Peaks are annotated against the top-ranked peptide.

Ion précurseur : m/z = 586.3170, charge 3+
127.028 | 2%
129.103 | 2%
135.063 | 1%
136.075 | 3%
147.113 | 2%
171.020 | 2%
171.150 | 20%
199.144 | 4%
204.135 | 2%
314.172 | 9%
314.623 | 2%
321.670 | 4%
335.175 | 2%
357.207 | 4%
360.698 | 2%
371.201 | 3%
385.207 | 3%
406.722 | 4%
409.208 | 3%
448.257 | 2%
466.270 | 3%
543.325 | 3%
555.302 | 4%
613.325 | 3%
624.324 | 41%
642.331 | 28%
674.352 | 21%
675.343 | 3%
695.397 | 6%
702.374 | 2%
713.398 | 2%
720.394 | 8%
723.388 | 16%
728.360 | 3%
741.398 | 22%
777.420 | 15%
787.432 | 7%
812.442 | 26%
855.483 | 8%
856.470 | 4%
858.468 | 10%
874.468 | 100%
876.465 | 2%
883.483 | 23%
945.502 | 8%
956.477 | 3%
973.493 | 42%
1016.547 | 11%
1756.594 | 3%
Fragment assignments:
ion	m/z
y1	147.113
y3	409.208
y6	720.394
y6 2+	360.698
y7	777.420
y8	874.468
y9	945.502
y10	1016.547
b5	555.302
b6	642.331
b6 2+	321.670
b7	741.398
b7 2+	371.201
b8	812.442
b8 2+	406.722
b9	883.483
y1-H2O	129.103
y6-H2O	702.374
y8-H2O	856.470
b6-H2O	624.324
b7-H2O	723.388
a9	855.483
Ranking:
1) RAQAQSVAAPGPTIFDK | 99%
Mods: none; Precursor error: +1.4 ppm; Intensity explained: 66%; Cleavages seen: 9 of 16; Measured neutral mass: 1755.929 Da; Residues the ladder does not order: R1-Q5, P12-I14, F15-D16

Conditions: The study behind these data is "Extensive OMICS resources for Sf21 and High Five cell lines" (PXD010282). Species in the dataset: Spodoptera frugiperda and Trichoplusia ni. Experimental condition: strain: High Five; material: cells; extract: tryptic peptides, high pH reversed-phase prefractionated; method: MaxQuant Andromeda peak list, HCD FTMS. Digestion enzyme: trypsin. Fragments with a clear isotope pattern were recalculated as singly charged ions.